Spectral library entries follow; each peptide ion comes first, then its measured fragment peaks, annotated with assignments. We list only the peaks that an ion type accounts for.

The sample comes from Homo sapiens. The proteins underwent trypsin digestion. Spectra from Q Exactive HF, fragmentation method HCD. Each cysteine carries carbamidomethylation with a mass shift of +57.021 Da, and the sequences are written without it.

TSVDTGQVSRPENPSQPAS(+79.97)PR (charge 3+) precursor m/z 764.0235
m/z=159.114 abundance=98 label=internal SV-CO
m/z=161.093 abundance=326 label=a2+
m/z=171.077 abundance=181 label=b2-H2O+
m/z=175.120 abundance=138 label=y1+
m/z=187.109 abundance=122 label=internal SV
m/z=189.088 abundance=655 label=b2+
m/z=215.104 abundance=109 label=internal VD
m/z=270.145 abundance=512 label=b3-H2O+
m/z=272.173 abundance=842 label=y2+
m/z=403.184 abundance=180 label=b4+
m/z=486.222 abundance=100 label=b5-H2O+
m/z=504.232 abundance=108 label=b5+
m/z=509.284 abundance=283 label=y5-H3PO4+
m/z=607.262 abundance=430 label=y5+
m/z=689.312 abundance=85 label=b7+
m/z=702.853 abundance=284 label=y13-H3PO4++
m/z=718.294 abundance=91 label=y6-NH3+
m/z=751.843 abundance=223 label=y13++
m/z=752.345 abundance=309 label=y13++ isotope
m/z=752.389 abundance=268 label=y14-H3PO4++
m/z=752.891 abundance=279 label=y14-H3PO4++ isotope
m/z=801.377 abundance=285 label=y14++
m/z=801.880 abundance=340 label=y14++ isotope
m/z=821.427 abundance=122 label=y8-H3PO4+
m/z=844.929 abundance=556 label=y16-H3PO4++
m/z=856.896 abundance=128 label=y15-NH3++
m/z=893.918 abundance=404 label=y16++
m/z=894.419 abundance=670 label=y16++ isotope
m/z=895.455 abundance=251 label=y17-H3PO4++
m/z=895.955 abundance=521 label=y17-H3PO4++ isotope
m/z=919.406 abundance=119 label=y8+
m/z=944.444 abundance=287 label=y17++
m/z=944.945 abundance=469 label=y17++ isotope
m/z=952.968 abundance=635 label=y18-H3PO4++
m/z=953.469 abundance=999 label=y18-H3PO4++ isotope
m/z=992.949 abundance=82 label=y18-H2O++
m/z=993.448 abundance=168 label=y18-NH3++
m/z=1001.956 abundance=434 label=y18++
m/z=1031.515 abundance=100 label=b10+
m/z=1051.491 abundance=185 label=y19++
m/z=1051.992 abundance=320 label=y19++ isotope
m/z=1259.543 abundance=84 label=y11+
m/z=1371.657 abundance=103 label=b13+
ID confidence: high, 99%

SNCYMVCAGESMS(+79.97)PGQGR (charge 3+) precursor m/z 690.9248
m/z=133.044 abundance=223 label=Imm-C(cam)
m/z=136.076 abundance=999 label=Imm-Y
m/z=232.141 abundance=151 label=y2+
m/z=257.641 abundance=80 label=y5++
m/z=289.098 abundance=79 label=internal CAG
m/z=292.152 abundance=80 label=y6-H3PO4++
m/z=362.114 abundance=111 label=b3+
m/z=514.275 abundance=478 label=y5+
m/z=583.297 abundance=151 label=y6-H3PO4+
m/z=656.217 abundance=115 label=b5+
m/z=681.273 abundance=82 label=y6+
m/z=714.337 abundance=117 label=y7-H3PO4+
m/z=801.371 abundance=229 label=y8-H3PO4+
m/z=812.314 abundance=81 label=y7+
m/z=899.348 abundance=150 label=y8+
m/z=987.435 abundance=155 label=y10-H3PO4+
m/z=1058.468 abundance=79 label=y11-H3PO4+
m/z=1085.411 abundance=79 label=y10+
ID confidence: high, 99%

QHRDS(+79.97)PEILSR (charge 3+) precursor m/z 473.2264
m/z=110.072 abundance=295 label=Imm-H
m/z=175.120 abundance=294 label=y1+
m/z=249.099 abundance=138 label=b2-NH3+
m/z=260.126 abundance=307 label=b4-H2O++
m/z=262.152 abundance=253 label=y2+
m/z=348.707 abundance=130 label=y6-H2O++
m/z=357.712 abundance=336 label=y6++
m/z=375.237 abundance=999 label=y3+
m/z=440.567 abundance=160 label=parent-H3PO4+++
m/z=457.165 abundance=143 label=b7-NH3++
m/z=467.222 abundance=742 label=parent-H2O+++
m/z=488.321 abundance=843 label=y4+
m/z=527.788 abundance=163 label=y9-H3PO4++
m/z=596.318 abundance=148 label=y10-H3PO4++
m/z=599.353 abundance=166 label=y5-H2O+
m/z=606.275 abundance=129 label=b5-H3PO4+
m/z=617.364 abundance=340 label=y5+
m/z=714.417 abundance=609 label=y6+
ID confidence: high, 99%

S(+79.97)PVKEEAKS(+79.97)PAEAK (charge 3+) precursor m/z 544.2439
m/z=129.103 abundance=622 label=y1-H2O+
m/z=130.087 abundance=114 label=y1-NH3+
m/z=147.113 abundance=194 label=y1+
m/z=167.082 abundance=70 label=b2-H3PO4+
m/z=200.140 abundance=101 label=y2-H2O+
m/z=218.151 abundance=577 label=y2+
m/z=258.146 abundance=81 label=y5++
m/z=266.151 abundance=335 label=b3-H3PO4+
m/z=292.657 abundance=173 label=y6-H3PO4++
m/z=298.141 abundance=57 label=internal PAE
m/z=329.183 abundance=52 label=y3-H2O+
m/z=347.194 abundance=59 label=y3+
m/z=364.128 abundance=35 label=b3+
m/z=369.178 abundance=61 label=internal PAEA
m/z=392.224 abundance=49 label=y8-H3PO4++
m/z=394.247 abundance=34 label=b4-H3PO4+
m/z=405.692 abundance=47 label=y7++
m/z=418.231 abundance=49 label=y4+
m/z=426.236 abundance=117 label=b8-H3PO4++
m/z=441.211 abundance=124 label=y8++
m/z=488.578 abundance=116 label=y13+++
m/z=488.913 abundance=123 label=y13+++ isotope
m/z=509.735 abundance=42 label=b9-H3PO4++
m/z=510.237 abundance=50 label=b9-H3PO4++ isotope
m/z=511.585 abundance=999 label=parent-H3PO4+++
m/z=515.284 abundance=488 label=y5+
m/z=523.289 abundance=54 label=b5-H3PO4+
m/z=584.306 abundance=213 label=y6-H3PO4+
m/z=634.301 abundance=75 label=y11++
m/z=652.333 abundance=124 label=b6-H3PO4+
m/z=658.303 abundance=69 label=b12-H3PO4++
m/z=658.804 abundance=79 label=b12-H3PO4++ isotope
m/z=682.283 abundance=77 label=y6+
m/z=723.370 abundance=198 label=b7-H3PO4+
m/z=851.465 abundance=79 label=b8-H3PO4+
ID confidence: high, 99%